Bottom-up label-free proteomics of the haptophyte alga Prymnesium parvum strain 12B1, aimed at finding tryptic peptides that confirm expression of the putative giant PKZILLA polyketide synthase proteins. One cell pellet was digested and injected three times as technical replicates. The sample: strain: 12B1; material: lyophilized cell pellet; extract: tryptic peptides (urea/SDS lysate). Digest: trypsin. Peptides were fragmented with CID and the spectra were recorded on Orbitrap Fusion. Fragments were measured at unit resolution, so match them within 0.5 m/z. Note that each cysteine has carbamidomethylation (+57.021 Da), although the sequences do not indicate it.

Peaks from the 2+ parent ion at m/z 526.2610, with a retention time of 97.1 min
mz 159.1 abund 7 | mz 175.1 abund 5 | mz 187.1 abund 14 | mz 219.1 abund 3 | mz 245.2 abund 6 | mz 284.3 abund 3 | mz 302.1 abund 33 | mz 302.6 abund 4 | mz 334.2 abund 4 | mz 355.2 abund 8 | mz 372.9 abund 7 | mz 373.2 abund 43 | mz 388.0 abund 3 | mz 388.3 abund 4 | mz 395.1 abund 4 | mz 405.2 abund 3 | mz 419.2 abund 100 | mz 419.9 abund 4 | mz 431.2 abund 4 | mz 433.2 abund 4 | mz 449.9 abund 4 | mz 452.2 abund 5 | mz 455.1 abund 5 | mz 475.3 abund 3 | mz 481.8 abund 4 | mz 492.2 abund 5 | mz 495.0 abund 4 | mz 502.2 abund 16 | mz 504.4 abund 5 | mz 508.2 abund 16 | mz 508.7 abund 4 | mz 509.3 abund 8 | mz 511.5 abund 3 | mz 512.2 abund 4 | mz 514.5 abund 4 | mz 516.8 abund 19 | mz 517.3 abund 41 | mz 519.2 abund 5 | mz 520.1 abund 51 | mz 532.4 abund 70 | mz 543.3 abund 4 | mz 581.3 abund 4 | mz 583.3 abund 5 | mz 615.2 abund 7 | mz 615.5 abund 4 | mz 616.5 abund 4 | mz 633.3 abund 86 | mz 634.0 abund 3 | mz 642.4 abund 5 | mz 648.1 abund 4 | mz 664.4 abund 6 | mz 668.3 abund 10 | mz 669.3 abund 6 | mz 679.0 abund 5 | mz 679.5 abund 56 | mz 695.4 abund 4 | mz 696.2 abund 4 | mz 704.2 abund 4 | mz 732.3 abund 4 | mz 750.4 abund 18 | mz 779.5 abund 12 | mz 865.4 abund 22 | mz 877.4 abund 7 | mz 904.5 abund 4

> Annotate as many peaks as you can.
a2 at 159.1, y1 at 175.1, b2 at 187.1, b3 at 302.1, b4-H2O at 355.2, b4 at 373.2, y3 at 419.2, y7++ at 433.2, a5 at 492.2, b5-H2O at 502.2, prec-H2O++ at 517.3, b5 at 520.1, y4 at 532.4, b6 at 633.3, y5 at 679.5, y6 at 750.4, y7 at 865.4, b8 at 877.4

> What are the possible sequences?
1. DADAFLPFR - confident, 99%